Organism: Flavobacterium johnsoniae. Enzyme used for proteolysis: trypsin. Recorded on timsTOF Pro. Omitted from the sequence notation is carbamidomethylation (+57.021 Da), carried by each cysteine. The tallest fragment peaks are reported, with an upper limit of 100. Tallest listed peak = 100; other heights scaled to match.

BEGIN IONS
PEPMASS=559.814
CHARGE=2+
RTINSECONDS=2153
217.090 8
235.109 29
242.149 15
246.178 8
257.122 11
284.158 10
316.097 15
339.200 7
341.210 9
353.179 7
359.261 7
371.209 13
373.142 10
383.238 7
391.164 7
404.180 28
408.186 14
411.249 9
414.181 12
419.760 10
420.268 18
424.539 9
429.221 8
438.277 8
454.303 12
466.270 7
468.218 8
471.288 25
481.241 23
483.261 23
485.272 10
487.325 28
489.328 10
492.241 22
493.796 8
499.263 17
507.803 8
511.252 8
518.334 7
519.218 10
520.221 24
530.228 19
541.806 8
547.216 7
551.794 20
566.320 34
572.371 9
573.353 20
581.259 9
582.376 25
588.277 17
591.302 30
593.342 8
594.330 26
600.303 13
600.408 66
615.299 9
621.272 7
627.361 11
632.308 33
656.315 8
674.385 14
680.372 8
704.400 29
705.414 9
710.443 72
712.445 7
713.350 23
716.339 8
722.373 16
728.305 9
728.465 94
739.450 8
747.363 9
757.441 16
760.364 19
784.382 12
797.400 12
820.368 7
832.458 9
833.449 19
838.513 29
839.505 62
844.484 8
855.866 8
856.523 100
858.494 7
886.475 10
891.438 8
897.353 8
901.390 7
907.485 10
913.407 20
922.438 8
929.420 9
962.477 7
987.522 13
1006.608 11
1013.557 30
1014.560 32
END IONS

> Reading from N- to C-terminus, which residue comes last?
K, that is, lysine.

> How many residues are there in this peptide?
A total of 9 residues.

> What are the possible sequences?
DFQQLQIVK [near certain, 99%]

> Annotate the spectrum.
mz,ion
235.11,a2
246.18,y2
359.26,y3
391.16,b3
454.30,int(LQIV)
487.33,y4
493.80,y8-NH3++
519.22,b4
600.41,y5
632.31,b5
728.47,y6
760.36,b6
839.51,y7-NH3
856.52,y7

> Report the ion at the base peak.
The ion observed at m/z 856.523 is y7. It represents the last 7 residues (QQLQIVK), charge 1+.

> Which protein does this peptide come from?
Pantothenate synthetase (panC, A0A1M5R6N5), residues 162 to 170.